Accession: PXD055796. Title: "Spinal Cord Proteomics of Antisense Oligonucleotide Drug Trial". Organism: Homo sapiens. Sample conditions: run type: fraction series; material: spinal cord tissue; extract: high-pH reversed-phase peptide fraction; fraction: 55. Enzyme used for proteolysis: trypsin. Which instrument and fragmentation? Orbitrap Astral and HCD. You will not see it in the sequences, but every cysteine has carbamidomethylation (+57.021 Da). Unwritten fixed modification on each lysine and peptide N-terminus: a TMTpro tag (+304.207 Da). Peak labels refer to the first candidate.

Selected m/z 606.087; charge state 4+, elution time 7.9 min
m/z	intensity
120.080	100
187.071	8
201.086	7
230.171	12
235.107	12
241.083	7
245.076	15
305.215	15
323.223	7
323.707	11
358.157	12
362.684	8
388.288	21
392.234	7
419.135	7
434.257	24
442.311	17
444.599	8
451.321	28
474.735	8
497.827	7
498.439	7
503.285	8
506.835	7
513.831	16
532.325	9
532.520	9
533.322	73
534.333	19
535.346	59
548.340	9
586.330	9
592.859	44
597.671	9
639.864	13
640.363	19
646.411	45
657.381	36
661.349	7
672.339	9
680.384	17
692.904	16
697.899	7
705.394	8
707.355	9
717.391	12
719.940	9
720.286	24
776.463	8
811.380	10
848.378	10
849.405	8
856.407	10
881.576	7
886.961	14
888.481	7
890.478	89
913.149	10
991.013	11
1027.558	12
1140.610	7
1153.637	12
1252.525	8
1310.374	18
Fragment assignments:
120.08,immonium F
187.07,int. GE
201.09,int. AE
245.08,int. ED
305.22,cleaved tag
434.26,b1
442.31,y2++
451.32,y1
497.83,y3-H2O++
506.84,y3++
533.32,b2
535.35,y4++
592.86,y5++
646.41,b3
657.38,y6++
692.90,y7++
890.48,b5
First choice: EVLEDFAEDGEKK
Confidence: 0.99
Matched intensity: 54%
From protein: Dynamin-like GTPase OPA1, mitochondrial (OPA1, O60313)
Location: 912-924
Protein's organism: Homo sapiens
Order not fixed by the main ion series: E4-D5